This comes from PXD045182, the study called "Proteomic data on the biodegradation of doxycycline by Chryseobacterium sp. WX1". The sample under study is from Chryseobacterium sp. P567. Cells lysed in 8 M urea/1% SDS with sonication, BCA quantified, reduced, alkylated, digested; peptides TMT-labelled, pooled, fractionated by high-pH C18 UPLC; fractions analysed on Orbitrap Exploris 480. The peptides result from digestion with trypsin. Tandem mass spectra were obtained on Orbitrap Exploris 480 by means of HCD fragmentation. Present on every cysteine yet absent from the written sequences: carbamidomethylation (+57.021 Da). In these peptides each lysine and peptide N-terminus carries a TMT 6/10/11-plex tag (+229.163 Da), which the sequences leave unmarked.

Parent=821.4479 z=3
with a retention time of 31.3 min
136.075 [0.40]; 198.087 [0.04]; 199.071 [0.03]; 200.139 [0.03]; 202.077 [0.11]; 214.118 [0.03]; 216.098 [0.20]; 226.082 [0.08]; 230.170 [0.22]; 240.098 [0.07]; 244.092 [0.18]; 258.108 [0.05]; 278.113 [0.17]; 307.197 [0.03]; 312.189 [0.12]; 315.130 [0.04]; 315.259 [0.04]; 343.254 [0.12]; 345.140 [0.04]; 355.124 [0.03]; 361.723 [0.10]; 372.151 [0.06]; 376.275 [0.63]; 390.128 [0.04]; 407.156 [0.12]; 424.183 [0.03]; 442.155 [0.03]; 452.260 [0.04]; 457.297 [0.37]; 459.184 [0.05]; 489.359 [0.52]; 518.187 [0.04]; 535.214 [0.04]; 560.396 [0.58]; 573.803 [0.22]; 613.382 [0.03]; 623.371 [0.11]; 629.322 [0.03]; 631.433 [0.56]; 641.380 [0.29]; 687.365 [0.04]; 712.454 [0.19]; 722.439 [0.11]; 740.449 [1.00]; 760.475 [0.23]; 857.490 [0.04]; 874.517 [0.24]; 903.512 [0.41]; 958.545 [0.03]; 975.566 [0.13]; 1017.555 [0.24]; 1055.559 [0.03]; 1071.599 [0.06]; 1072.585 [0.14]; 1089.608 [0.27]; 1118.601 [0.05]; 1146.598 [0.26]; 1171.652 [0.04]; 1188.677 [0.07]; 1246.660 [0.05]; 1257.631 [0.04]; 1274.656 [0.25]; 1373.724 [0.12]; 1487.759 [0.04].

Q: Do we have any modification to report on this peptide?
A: The answer is no.

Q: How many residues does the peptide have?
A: A total of 18 residues.

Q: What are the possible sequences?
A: INPSVYNEQVNTNEAALK 99%

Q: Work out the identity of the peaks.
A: 136.075 (immonium Y) | 198.087 (int. NT-H2O) | 214.118 (int. VN) | 216.098 (int. NT) | 226.082 (int. NE-H2O) | 230.170 (whole tag) | 240.098 (int. EQ-H2O) | 244.092 (int. NE) | 258.108 (int. EQ) | 278.113 (int. YN) | 315.130 (int. NEA) | 315.259 (a1) | 343.254 (b1) | 345.140 (int. TNE) | 372.151 (int. NEQ) | 376.275 (y1) | 407.156 (int. YNE) | 457.297 (b2) | 459.184 (int. NTNE) | 489.359 (y2) | 535.214 (int. YNEQ) | 560.396 (y3) | 613.382 (a4) | 623.371 (b4-H2O) | 631.433 (y4) | 641.380 (b4) | 712.454 (a5) | 722.439 (b5-H2O) | 740.449 (b5) | 760.475 (y5) | 857.490 (y6-NH3) | 874.517 (y6) | 903.512 (b6) | 958.545 (y7-NH3) | 975.566 (y7) | 1017.555 (b7) | 1071.599 (y8-H2O) | 1072.585 (y8-NH3) | 1089.608 (y8) | 1118.601 (a8) | 1146.598 (b8) | 1171.652 (y9-NH3) | 1188.677 (y9) | 1246.660 (a9) | 1257.631 (b9-NH3) | 1274.656 (b9) | 1373.724 (b10) | 1487.759 (b11)

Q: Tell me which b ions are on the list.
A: b1, b2, b4, b5, b6, b7, b8, b9, b10 and b11.

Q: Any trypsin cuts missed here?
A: The peptide contains none.

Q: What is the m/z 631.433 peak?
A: The peak at m/z 631.433 is y4: the last 4 residues (AALK), charge 1+.